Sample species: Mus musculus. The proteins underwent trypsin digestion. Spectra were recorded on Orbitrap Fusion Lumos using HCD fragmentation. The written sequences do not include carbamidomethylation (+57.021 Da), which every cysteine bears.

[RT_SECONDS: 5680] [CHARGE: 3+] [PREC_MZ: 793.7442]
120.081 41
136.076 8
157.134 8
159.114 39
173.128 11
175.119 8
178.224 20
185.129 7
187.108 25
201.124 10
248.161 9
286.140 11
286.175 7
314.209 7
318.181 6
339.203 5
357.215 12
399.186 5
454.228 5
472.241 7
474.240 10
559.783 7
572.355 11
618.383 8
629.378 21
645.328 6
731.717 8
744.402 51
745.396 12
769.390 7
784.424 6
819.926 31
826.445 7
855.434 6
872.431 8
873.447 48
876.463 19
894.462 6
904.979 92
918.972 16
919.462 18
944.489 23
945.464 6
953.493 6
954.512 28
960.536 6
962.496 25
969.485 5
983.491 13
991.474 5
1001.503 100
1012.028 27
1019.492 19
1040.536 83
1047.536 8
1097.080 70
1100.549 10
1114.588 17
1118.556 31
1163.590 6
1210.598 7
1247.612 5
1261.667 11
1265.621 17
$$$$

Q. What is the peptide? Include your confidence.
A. {"SLLCPSVDFVFLGAEDGGQVLR": 0.99}

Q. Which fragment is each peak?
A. 1001.50 = y(10), 904.98 = y(17)++, 744.40 = y(7), 873.45 = y(8), 120.08 = imm(F), 159.11 = int SV-CO, 1118.56 = b(10), 187.11 = int SV, 944.49 = y(9), 629.38 = y(6), 1019.49 = b(9), 1265.62 = b(11), 1114.59 = y(11), 983.49 = y(10)-H2O, 745.40 = y(14)-H2O++, 1261.67 = y(12), 173.13 = a(2), 572.36 = y(5), 474.24 = b(4), 201.12 = b(2), 1100.55 = b(10)-H2O, 872.43 = b(8), 175.12 = y(1), 314.21 = b(3), 318.18 = int FLG, 645.33 = int PSVDFV, 855.43 = y(8)-H2O, 953.49 = y(18)++, 399.19 = int PSVD, 1247.61 = b(11)-H2O

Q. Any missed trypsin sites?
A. None present.

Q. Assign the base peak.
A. What appears at m/z 1001.503 is y(10), namely the last 10 residues (GAEDGGQVLR), charge 1+.

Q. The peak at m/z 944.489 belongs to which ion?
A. Ion y(9) is the peak at m/z 944.489: the last 9 residues (AEDGGQVLR), charge 1+.

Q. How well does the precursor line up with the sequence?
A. Theoretical m/z = 793.7386, thus error = +7.0 ppm.